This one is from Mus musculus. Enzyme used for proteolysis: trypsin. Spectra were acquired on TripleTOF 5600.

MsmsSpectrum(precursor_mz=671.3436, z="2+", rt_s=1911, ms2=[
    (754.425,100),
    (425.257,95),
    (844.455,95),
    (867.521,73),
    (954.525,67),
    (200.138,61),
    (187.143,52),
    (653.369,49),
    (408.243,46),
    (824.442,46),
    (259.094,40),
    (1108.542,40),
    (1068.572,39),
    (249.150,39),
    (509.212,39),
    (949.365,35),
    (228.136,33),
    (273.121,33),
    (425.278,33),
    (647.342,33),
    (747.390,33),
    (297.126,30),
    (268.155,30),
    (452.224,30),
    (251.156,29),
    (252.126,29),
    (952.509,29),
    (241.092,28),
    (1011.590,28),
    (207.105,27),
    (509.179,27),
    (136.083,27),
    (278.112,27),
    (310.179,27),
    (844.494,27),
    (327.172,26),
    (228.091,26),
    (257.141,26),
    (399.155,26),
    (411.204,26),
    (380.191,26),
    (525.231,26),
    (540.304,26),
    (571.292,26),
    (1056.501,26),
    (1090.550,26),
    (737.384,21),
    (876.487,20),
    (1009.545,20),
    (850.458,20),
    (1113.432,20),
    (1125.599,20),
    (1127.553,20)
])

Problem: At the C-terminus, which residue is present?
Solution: It is arginine (R).

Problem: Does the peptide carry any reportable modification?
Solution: None.

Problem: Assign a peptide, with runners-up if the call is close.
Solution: DTGNSITIDHLR (99%)

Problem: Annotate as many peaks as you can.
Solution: 754.425 (y6+), 425.257 (y3+), 867.521 (y7+), 954.525 (y8+), 653.369 (y5+), 408.243 (y3-NH3+), 1068.572 (y9+), 737.384 (y6-NH3+), 850.458 (y7-NH3+), 1125.599 (y10+)